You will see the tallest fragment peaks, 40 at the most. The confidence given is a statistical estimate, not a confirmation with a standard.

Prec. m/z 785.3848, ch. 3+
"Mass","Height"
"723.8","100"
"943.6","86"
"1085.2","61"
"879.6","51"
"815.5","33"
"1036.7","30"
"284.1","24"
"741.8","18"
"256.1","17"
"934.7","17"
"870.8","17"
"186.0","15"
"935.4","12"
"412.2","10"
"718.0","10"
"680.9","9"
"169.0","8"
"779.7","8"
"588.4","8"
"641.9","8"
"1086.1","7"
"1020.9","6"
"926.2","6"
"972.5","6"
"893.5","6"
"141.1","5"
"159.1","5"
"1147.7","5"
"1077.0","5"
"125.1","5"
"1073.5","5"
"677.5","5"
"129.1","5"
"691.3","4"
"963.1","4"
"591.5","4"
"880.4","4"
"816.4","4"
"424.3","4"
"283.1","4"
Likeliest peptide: ANPWQQFAETHNK[+42.0106]GDRVEGK - 30%
Fragment matches:
588.4	y5
591.5	y10^2+
741.8	y13^2+
815.5	y14^2+
879.6	y15^2+
1036.7	y17^2+
1085.2	y18^2+
723.8	y18^3+
186.0	b2
283.1	b3
129.1	y1-H2O
934.7	y16-H2O^2+
169.0	b2-NH3
718.0	b18^3+ or y18-H2O^3+
870.8	y15-H2O^2+ or y15-NH3^2+
943.6	y16^2+ or b8
779.7	parent-H2O^3+
159.1	immonium W

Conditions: The proteins had been digested by trypsin. Instrument and fragmentation method: Orbitrap Fusion, HCD. Fragment masses are of low resolution, good to about 0.5 m/z.